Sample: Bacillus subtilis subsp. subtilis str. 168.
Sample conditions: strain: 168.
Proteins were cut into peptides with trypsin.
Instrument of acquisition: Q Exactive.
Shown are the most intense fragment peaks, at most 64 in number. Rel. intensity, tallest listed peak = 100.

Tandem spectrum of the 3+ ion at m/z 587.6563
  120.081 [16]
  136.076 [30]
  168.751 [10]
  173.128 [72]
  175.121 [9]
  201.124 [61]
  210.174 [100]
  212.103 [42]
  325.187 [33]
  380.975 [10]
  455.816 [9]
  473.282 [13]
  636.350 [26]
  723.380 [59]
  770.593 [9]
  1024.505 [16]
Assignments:
136.076  immonium Y
173.128  a_2
175.121  y_1
201.124  b_2
212.103  int(PN)
325.187  int(PNL)
473.282  y_4
636.350  y_5
723.380  y_6
1024.505  y_9
Peptide matches: {"SLVPNLLDSVSYNLAR": 0.90}
PTMs: none
Error: +0.1 ppm
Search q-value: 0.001
Precursor neutral mass: 1759.947 Da
Cleavage: one end was not made by the enzyme